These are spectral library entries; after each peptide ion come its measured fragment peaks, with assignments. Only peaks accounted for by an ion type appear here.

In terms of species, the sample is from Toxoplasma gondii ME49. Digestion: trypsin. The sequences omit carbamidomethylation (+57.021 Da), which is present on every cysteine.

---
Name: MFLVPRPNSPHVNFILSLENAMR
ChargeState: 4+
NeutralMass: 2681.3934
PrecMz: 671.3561
mz_values: [251.121, 820.398, 933.483, 620.283, 802.437, 818.925, 279.116, 491.240, 733.366, 875.967, 802.102, 966.519, 745.891, 392.200, 745.391, 875.467, 764.408, 201.123, 175.119, 932.009, 1308.683, 546.286, 213.160, 173.128, 306.159, 1307.679]
intensity_values: [1000, 834, 761, 698, 564, 460, 412, 336, 302, 260, 245, 234, 232, 228, 203, 199, 163, 148, 128, 123, 115, 111, 106, 99, 99, 94]
ann: ["a2", "y7", "y8", "y5", "y21+++ isotope", "b14++", "b2", "y4", "y6", "b15++ isotope", "y21+++", "b17-H2O++", "b13++ isotope", "b3", "b13++", "b15++", "y20+++", "LS internal", "y1", "b16++", "y11 isotope", "b14+++", "LV internal", "LS-CO internal", "y2", "y11"]
Confidence: 0.99

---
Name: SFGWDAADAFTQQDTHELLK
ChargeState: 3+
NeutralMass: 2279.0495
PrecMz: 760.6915
mz_values: [207.113, 159.092, 1023.484, 1212.625, 808.900, 235.108, 844.411, 216.113, 359.138, 994.972, 855.458, 244.108, 1111.563, 773.384, 715.866, 147.113, 292.129]
intensity_values: [1000, 305, 304, 278, 274, 227, 224, 218, 175, 161, 137, 133, 118, 117, 114, 97, 88]
ann: ["a2", "Imm-W", "y18++", "y10", "y14++", "b2", "y15++", "GW-CO internal", "GWD internal", "y17++", "y7", "GW internal", "y9", "y13++", "y12++", "y1", "b3"]
Confidence: 0.99

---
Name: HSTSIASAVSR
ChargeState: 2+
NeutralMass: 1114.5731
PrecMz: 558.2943
mz_values: [549.289, 978.523, 891.492, 225.098, 590.328, 175.119, 790.443, 207.088, 873.478, 703.410, 508.255, 526.261, 960.508, 361.220]
intensity_values: [1000, 829, 725, 497, 322, 250, 228, 183, 149, 103, 81, 73, 69, 67]
ann: ["precursor-H2O++", "y10", "y9", "b2", "y6", "y1", "y8", "b2-H2O", "y9-H2O", "y7", "b5-H2O", "b5", "y10-H2O", "y3"]
Confidence: 0.99